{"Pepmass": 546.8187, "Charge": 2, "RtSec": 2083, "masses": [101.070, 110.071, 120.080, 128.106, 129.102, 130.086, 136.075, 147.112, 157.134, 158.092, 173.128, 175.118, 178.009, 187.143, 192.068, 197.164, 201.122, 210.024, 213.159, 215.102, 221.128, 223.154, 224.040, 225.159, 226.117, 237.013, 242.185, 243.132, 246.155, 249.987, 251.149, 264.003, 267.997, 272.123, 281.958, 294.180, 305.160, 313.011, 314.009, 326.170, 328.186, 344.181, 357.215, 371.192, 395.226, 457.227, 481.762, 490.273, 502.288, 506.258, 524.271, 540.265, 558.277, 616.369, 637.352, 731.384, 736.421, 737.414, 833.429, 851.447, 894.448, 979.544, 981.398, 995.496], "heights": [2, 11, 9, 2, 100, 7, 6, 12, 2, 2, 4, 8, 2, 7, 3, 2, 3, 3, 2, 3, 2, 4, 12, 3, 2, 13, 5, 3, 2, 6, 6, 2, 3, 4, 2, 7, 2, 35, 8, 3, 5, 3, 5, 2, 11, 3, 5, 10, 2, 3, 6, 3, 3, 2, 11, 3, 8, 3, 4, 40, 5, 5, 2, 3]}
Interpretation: LKDVLETFK [almost certain]
Modified residues: none
Molecular formula: C51H85N11O15
Calculated mass: 1091.6227 Da
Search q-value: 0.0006
Measured neutral mass: 1091.623 Da
Ions assigned: 120.080 Imm-F; 129.102 y1-H2O; 130.086 y1-NH3; 147.112 y1; 225.159 b2-NH3; 242.185 b2; 294.180 y2; 326.170 internal LET-H2O; 328.186 internal DVL; 344.181 internal LET; 357.215 b3; 395.226 y3; 457.227 internal DVLE; 481.762 y8-NH3++; 490.273 y8++; 506.258 y4-H2O; 524.271 y4; 637.352 y5; 736.421 y6; 833.429 y7-H2O; 851.447 y7; 979.544 y8

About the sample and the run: Digestion enzyme: trypsin. Instrument for these spectra: Q Exactive HF.